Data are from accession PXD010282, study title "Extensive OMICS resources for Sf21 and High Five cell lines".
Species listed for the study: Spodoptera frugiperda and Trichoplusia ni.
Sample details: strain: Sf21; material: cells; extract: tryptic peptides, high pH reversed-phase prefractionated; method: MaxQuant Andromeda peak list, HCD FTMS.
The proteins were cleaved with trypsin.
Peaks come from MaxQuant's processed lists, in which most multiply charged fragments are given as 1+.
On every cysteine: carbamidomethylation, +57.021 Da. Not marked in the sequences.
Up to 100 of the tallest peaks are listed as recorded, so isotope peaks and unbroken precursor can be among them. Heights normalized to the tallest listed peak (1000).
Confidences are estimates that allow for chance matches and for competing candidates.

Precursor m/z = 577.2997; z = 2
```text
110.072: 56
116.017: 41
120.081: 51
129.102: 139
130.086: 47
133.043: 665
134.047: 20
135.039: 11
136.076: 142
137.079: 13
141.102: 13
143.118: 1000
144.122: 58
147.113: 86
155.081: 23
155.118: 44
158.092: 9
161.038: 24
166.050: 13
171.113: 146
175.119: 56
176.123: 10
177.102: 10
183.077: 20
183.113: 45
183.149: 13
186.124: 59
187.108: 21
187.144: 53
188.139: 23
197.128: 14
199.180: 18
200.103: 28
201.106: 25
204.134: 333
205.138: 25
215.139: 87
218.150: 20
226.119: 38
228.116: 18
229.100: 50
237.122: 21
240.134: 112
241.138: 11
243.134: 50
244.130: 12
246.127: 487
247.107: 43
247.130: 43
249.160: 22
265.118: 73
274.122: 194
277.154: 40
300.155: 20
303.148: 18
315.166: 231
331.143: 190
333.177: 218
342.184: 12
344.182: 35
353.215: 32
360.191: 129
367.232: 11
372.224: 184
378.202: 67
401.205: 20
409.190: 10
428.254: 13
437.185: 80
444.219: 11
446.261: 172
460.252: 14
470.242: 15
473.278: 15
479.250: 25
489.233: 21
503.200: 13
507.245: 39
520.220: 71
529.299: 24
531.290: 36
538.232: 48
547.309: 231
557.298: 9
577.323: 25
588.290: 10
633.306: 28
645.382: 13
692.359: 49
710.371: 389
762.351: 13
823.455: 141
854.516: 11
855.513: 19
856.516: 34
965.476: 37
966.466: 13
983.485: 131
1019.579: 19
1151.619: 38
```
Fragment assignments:
mz,ion
147.113,y1
204.134,y2
333.177,y3
446.261,y4
547.309,y5
710.371,y6
823.455,y7
983.485,y8
171.113,b2
331.143,b3
129.102,y1-H2O
130.086,y1-NH3
186.124,y2-H2O
187.108,y2-NH3
315.166,y3-H2O
428.254,y4-H2O
529.299,y5-H2O
692.359,y6-H2O
965.476,y8-H2O
966.466,y8-NH3
143.118,a2
303.148,a3
187.144,int(TL-CO)
197.128,int(TL-H2O)
215.139,int(TL)
237.122,int(YT-CO)
243.134,int(LE)
246.127,int(IC-CO)
247.107,int(YT-H2O)
249.160,int(LY-CO)
265.118,int(YT)
274.122,int(IC)
277.154,int(LY)
300.155,int(LEG)
344.182,int(TLE)
360.191,int(LYT-H2O)
378.202,int(LYT)
401.205,int(TLEG)
437.185,int(CLY)
507.245,int(YTLE)
538.232,int(CLYT)
133.043,immonium C(cam)
136.076,immonium Y
134.047,immonium C(cam) M+1
137.079,immonium Y M+1
144.122,a2 M+1
205.138,y2 M+1
247.130,int(IC-CO) M+1
Candidates:
* GICLYTLEGK	0.99
Precursor mass error: -0.0 ppm
Share of listed intensity explained: 81%
Backbone bonds with an ion: 8 of 9
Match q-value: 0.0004
Observed mass: 1152.585 Da